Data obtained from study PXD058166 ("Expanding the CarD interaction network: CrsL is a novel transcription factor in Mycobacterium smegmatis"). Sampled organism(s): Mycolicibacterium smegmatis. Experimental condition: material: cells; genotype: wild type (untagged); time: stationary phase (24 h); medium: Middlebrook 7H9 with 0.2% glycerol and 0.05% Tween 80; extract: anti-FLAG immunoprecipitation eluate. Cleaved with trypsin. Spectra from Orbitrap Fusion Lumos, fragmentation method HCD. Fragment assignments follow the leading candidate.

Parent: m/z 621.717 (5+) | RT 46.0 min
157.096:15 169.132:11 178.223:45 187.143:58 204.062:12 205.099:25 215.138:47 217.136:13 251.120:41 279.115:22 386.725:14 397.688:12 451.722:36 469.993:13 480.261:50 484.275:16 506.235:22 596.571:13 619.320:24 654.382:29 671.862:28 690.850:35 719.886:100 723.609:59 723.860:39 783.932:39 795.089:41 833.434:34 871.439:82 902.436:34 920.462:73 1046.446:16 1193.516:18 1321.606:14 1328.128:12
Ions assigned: 506.235 y4, 619.320 y5 +L, 902.436 y8 +PGE, 451.722 y8^2+, 719.886 y13^2+, 480.261 y13^3+, 783.932 y14^2+ +K, 871.439 y24^3+, 920.462 y25^3+ +F, 215.138 b2 +LT, 187.143 a2, 251.120 internal-MF-CO, 279.115 internal-MF
Match: LTMFDDFGGRVPSDKPPIKTPGELAMER
Certainty: fairly high, 90%
Modifications: none | Elemental formula: C137H218N36O42S2 | Calculated monoisotopic mass: 3103.5471 Da | Bonds covered: 8 of 27 | Taxon: Mycolicibacterium smegmatis